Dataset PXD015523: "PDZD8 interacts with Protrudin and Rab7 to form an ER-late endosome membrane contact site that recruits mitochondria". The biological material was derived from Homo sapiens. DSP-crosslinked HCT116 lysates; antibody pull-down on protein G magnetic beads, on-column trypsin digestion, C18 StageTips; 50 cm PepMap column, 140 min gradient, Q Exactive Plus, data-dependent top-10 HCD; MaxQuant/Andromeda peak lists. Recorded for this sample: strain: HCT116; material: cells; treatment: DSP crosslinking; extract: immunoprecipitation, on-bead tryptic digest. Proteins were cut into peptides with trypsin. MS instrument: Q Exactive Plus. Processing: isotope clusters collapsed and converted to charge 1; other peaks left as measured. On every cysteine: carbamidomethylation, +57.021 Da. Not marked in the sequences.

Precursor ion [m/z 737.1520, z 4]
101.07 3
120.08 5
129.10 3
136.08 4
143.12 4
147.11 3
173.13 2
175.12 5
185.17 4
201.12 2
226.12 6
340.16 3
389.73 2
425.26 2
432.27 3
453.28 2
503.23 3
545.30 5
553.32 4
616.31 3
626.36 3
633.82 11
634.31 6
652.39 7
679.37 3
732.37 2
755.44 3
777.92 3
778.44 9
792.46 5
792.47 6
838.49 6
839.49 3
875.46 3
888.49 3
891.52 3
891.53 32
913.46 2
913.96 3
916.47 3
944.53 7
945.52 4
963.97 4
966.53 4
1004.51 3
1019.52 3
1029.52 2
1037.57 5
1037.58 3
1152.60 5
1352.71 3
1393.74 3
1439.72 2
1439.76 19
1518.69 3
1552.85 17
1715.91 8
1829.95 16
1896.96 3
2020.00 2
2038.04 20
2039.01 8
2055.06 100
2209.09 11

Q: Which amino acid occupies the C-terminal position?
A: Residue: arginine (R).

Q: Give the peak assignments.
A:
101.07	imm. Q
136.08	imm. Y
173.13	int IS-CO
175.12	y1
201.12	int IS
226.12	int PQ
340.16	int PQN
425.26	y3
453.28	b4
503.23	int PQNY
553.32	y4
652.39	y5
679.37	b6
792.46	b7
838.49	y7
891.53	b8
966.53	y8
1019.52	y18-NH3^2
1037.58	y9
1352.71	y12
1393.74	b12
1439.76	y13
1552.85	y14
1715.91	y15
1829.95	y16
2038.04	y18-NH3
2055.06	y18

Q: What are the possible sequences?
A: IPKNPELVPQNYISDSLAQSVVQHLR [very high]

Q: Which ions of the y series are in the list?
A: y1, y3, y4, y5, y7, y8, y9, y12, y13, y14, y15, y16 and y18.

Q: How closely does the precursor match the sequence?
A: The m/z should be 737.1515 in theory, so the error is +0.6 ppm.

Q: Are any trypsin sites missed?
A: 1 found, after K3.